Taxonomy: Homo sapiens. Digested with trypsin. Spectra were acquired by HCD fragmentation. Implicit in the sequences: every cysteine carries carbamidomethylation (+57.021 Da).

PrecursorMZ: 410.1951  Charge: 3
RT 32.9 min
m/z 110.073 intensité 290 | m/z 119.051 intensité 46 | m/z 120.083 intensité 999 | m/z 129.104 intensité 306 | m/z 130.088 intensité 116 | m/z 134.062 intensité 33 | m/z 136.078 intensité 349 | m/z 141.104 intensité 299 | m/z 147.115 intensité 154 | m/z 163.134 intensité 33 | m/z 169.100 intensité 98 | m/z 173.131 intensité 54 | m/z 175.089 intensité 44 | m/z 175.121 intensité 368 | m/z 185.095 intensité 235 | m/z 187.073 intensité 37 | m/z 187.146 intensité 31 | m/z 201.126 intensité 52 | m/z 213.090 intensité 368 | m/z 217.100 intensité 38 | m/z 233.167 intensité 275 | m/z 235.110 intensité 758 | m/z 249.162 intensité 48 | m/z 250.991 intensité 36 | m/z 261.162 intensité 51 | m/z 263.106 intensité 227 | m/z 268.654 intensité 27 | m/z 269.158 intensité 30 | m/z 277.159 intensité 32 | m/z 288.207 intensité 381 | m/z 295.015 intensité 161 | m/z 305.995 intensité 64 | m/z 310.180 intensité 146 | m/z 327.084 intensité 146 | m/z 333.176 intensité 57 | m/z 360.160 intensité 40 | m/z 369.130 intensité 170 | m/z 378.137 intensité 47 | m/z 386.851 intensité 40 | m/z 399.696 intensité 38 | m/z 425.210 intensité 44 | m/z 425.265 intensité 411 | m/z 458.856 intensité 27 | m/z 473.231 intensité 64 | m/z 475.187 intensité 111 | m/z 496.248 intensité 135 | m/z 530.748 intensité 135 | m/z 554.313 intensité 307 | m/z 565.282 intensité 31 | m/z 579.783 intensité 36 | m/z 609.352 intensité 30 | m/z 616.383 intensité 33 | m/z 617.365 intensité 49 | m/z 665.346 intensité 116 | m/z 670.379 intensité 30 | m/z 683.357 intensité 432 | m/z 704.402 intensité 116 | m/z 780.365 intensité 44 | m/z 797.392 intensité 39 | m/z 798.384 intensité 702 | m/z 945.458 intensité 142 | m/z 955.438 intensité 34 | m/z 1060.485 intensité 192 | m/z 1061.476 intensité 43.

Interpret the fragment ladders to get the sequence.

Precursor record: m/z 410.1951 | charge 3+ | neutral mass 1227.563 Da.

From the C-terminus, the y series, with water plus one proton (19.018) as its origin:
y1 175.121: +156.103 = R
y2 288.207: +113.086 = L/I
y3 425.265: +137.058 = H
y4 554.313: +129.048 = E
y5 683.357: +129.044 = E
y6 798.384: +115.027 = perhaps D
y7 945.458: +147.074 = F
y8 1060.485: +115.027 = D
Spacing between the final y ion and MH+: 168.09 = possibly A + P (order not shown)

Together the steps give {168.09}DF{115.027}EEHLR, with each open stretch written as its mass. I and L are not distinguished.

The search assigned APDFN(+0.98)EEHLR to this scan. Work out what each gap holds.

- AP: calculated 168.090, observed 168.09
- N(+0.98): calculated 115.027, observed 115.027
The peptide's calculated mass is 1227.552 Da.

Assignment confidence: very strong, 99%
Identified fragments:
110.073  imm(H)
120.083  imm(F)
141.104  a2
169.100  b2
175.121  y1
185.095  internal-PD-CO
213.090  internal-PD
235.110  internal-DF-CO
263.106  internal-DF
268.654  y4-H2O^2
288.207  y2
333.176  y5-H2O^2
360.160  internal-PDF
378.137  internal-DFN(+0.98)
399.696  y6^2
425.265  y3
473.231  y7^2
475.187  internal-PDFN(+0.98)
530.748  y8^2
554.313  y4
665.346  y5-H2O
683.357  y5
798.384  y6
945.458  y7
1060.485  y8